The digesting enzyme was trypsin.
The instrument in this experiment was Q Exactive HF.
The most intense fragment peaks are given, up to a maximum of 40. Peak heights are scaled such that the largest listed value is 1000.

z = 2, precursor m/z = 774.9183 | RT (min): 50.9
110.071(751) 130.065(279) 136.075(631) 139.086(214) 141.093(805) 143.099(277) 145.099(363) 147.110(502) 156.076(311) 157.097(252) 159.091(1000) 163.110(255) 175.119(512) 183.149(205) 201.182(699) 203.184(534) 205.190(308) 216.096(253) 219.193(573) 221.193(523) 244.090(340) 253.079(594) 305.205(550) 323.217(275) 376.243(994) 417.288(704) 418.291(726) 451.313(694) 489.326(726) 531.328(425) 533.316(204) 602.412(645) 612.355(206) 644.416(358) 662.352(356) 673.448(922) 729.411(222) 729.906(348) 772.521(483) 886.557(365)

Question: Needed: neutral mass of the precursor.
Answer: In daltons, 1547.822, from (m/z − 1.00728) × 2.

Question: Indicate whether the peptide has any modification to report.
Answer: Yes. To be listed: an iTRAQ 8-plex tag on the N-terminus.

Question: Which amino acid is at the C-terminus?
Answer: A, alanine.

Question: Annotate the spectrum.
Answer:
mz,ion
376.243,b1
489.326,b2
602.412,b3
673.448,b4
772.521,b5
886.557,b7
216.096,y3-H2O
159.091,imm W

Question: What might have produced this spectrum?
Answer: (itraq8)-AILAVGGWNEGSA
Assignment confidence: secure

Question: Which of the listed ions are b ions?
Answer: b1, b2, b3, b4, b5 and b7.

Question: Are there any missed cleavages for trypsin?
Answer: None present.

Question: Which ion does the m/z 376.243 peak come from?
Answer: Ion: b1. m/z: 376.243. Corresponds to the first residue (A), charge 1+.

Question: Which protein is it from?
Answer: Chitinase (C7M84_014266, A0A3R7LZP9), residues 72 to 84; the same sequence is also encoded elsewhere (other genes: 2).